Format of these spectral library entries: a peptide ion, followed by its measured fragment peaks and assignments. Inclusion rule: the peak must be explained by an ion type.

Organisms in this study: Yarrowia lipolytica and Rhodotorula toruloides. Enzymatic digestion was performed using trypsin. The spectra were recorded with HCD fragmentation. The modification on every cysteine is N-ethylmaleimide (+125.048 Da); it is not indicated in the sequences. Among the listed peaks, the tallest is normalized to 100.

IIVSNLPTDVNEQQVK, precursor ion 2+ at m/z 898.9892
147.112,2 <y(1)> / 199.179,10 <a(2)> / 202.080,3 <int. SN>
227.174,16 <b(2)> / 297.156,1 <int. SNL-H2O> / 301.149,5 <int. VSN>
315.165,4 <int. SNL> / 326.241,5 <b(3)> / 413.276,1 <b(4)>
414.233,6 <int. IVSN> / 499.323,3 <a(5)> / 502.292,2 <y(4)>
509.305,4 <b(5)-H2O> / 510.290,2 <b(5)-NH3> / 527.318,9 <b(5)>
579.292,6 <y(10)++> / 623.372,3 <b(6)-NH3> / 631.343,3 <y(5)>
635.828,2 <y(11)++> / 640.401,10 <b(6)> / 656.291,1 <int. PTDVNE>
745.382,6 <y(6)> / 844.448,3 <y(7)> / 959.475,3 <y(8)>
1042.506,1 <y(9)-H2O> / 1060.532,4 <y(9)> / 1139.562,4 <y(10)-H2O>
1140.549,3 <y(10)-NH3> / 1157.576,100 <y(10)> / 1270.659,10 <y(11)>
1384.700,5 <y(12)> / 1471.732,12 <y(13)> / 1553.772,2 <y(14)-NH3>
1570.801,4 <y(14)>
Confidence in the match: secure, 99%

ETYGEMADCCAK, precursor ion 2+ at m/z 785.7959
136.075,87 <imm Y> / 187.071,25 <int. GE> / 203.101,13 <a(2)>
221.092,12 <int. YG> / 231.097,14 <b(2)> / 350.133,27 <int. YGE>
433.172,14 <b(4)-H2O> / 674.263,20 <y(4)> / 789.291,38 <y(5)>
860.324,60 <y(6)> / 991.368,100 <y(7)> / 1120.408,37 <y(8)>
1177.432,99 <y(9)> / 1340.497,45 <y(10)>
Confidence in the match: secure, 99%

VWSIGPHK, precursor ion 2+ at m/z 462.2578
110.070,3 <imm H> / 129.101,3 <y(1)-H2O> / 130.085,2 <y(1)-NH3>
147.112,4 <y(1)> / 159.090,8 <imm W> / 235.117,3 <int. PH>
258.159,25 <a(2)> / 266.160,2 <y(2)-H2O> / 276.165,10 <y(5)++>
284.170,4 <y(2)> / 286.154,19 <b(2)> / 292.139,3 <int. GPH>
310.678,3 <y(6)-H2O++> / 355.176,4 <b(3)-H2O> / 363.213,1 <y(3)-H2O>
373.186,4 <b(3)> / 381.222,7 <y(3)> / 403.719,1 <y(7)-H2O++>
404.210,6 <y(7)-NH3++> / 412.723,11 <y(7)++> / 420.234,2 <y(4)-H2O>
438.245,20 <y(4)> / 551.329,10 <y(5)> / 620.350,8 <y(6)-H2O>
638.360,100 <y(6)> / 806.428,4 <y(7)-H2O> / 824.439,26 <y(7)>
Confidence in the match: secure, 99%

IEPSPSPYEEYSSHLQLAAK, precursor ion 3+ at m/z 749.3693
110.071,2 <imm H> / 129.101,3 <y(1)-H2O> / 130.085,2 <y(1)-NH3>
136.074,4 <imm Y> / 147.112,5 <y(1)> / 157.096,20 <int. PS-CO>
167.081,3 <int. PS-H2O> / 185.091,27 <int. PS> / 215.138,24 <a(2)>
218.148,5 <y(2)> / 231.096,4 <int. EE-CO> / 233.127,3 <int. PY-CO>
241.080,4 <int. EE-H2O> / 243.133,18 <b(2)> / 259.091,8 <int. EE>
261.124,2 <int. PY> / 272.125,1 <int. SPS> / 289.186,4 <y(3)>
369.175,6 <int. PSPS> / 390.164,3 <int. PYE> / 390.742,1 <y(7)++>
402.271,5 <y(4)> / 445.209,2 <int. PSPY> / 519.207,2 <int. PYEE>
530.329,3 <y(5)> / 559.305,2 <y(10)++> / 574.249,1 <int. PSPYE>
623.824,2 <y(11)++> / 636.310,10 <y(17)+++> / 643.416,4 <y(6)>
668.661,35 <y(18)+++> / 688.341,5 <y(12)++> / 703.292,3 <int. PSPYEE>
769.874,5 <y(13)++> / 780.471,4 <y(7)> / 809.394,4 <y(14)-H2O++>
818.404,81 <y(14)++> / 852.911,3 <y(15)-H2O++> / 861.918,21 <y(15)++>
867.504,6 <y(8)> / 901.442,6 <y(16)-H2O++> / 910.446,100 <y(16)++>
944.953,4 <y(17)-H2O++> / 953.962,22 <y(17)++> / 993.478,5 <y(18)-H2O++>
1002.487,69 <y(18)++> / 1117.595,8 <y(10)> / 1246.642,7 <y(11)>
1375.682,5 <y(12)> / 1635.798,10 <y(14)>
Confidence in the match: secure, 99%

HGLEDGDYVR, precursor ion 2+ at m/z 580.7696
110.070,84 <imm H> / 136.074,6 <imm Y> / 158.091,3 <y(1)-NH3>
167.091,8 <a(2)> / 175.117,19 <y(1)> / 195.086,52 <b(2)>
257.158,3 <y(2)-NH3> / 290.159,11 <b(3)-H2O> / 308.169,13 <b(3)>
437.247,25 <y(3)> / 552.240,10 <b(5)> / 571.765,42 <parent-H2O++>
609.296,25 <y(5)> / 853.367,25 <y(7)> / 887.355,6 <b(8)>
966.452,40 <y(8)> / 986.435,3 <b(9)> / 1023.474,100 <y(9)>
Confidence in the match: secure, 99%

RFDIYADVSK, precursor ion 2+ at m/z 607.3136
129.101,21 <y(1)-H2O> / 130.085,14 <y(1)-NH3> / 136.075,7 <imm Y>
147.112,33 <y(1)> / 216.135,5 <y(2)-H2O> / 234.144,37 <y(2)>
315.202,22 <y(3)-H2O> / 333.213,23 <y(3)> / 419.205,11 <b(3)>
448.241,7 <y(4)> / 532.291,13 <b(4)> / 598.312,41 <parent-H2O++>
598.801,14 <parent-NH3++> / 766.386,9 <b(6)> / 881.417,100 <b(7)>
980.486,34 <b(8)> / 1067.518,21 <b(9)>
Confidence in the match: secure, 99%